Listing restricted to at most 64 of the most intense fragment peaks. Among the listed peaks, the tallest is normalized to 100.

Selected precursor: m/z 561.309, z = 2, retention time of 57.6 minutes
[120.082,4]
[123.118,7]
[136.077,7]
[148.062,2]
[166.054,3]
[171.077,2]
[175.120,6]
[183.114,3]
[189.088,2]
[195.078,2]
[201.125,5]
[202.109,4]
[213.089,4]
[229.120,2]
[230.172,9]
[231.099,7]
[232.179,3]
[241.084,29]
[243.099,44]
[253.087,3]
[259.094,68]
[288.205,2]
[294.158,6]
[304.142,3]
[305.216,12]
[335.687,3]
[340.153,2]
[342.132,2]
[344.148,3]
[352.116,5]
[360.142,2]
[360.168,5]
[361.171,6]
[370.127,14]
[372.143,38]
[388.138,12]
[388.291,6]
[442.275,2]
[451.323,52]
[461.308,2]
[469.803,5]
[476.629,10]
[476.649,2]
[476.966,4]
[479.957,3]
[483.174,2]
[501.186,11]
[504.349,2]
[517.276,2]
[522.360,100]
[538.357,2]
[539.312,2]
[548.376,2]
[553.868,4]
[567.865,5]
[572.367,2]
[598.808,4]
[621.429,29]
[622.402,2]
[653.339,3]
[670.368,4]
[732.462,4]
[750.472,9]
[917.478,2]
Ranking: {"[+42.0106]-AEEEVAK[+304.2071]": "95%"}
PTMs: acetylation on the N-terminus and a TMTpro tag on K7; Formula: C42[13C]7H81N9[15N]2O18; Calculated mass: 1120.5937 Da; Cleavages seen: 5 of 6; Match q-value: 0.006; From protein: Rabankyrin-5 (Ankfy1, Q810B6); Protein positions: 2-8; Species: Mus musculus; Neutral mass: 1120.603 Da; Order not fixed by the main ion series: A1-E2
Annotation: 451.323 (y1+); 522.360 (y2+); 621.429 (y3+); 750.472 (y4+); 243.099 (b2+); 372.143 (b3+); 501.186 (b4+); 504.349 (y2-H2O+); 732.462 (y4-H2O+); 483.174 (b4-H2O+); 344.148 (a3+); 201.125 (int(EV-CO)); 229.120 (int(EV)); 231.099 (int(EE-CO)); 241.084 (int(EE-H2O)); 259.094 (int(EE)); 370.127 (int(EEE-H2O)); 388.138 (int(EEE)); 305.216 (cleaved tag)

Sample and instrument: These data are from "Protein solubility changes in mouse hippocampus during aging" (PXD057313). The sample originates from Mus musculus. Recorded for this sample: run type: fraction series; material: hippocampus; fraction: 9. Enzyme: trypsin. MS/MS on Orbitrap Exploris 480, fragmentation by HCD.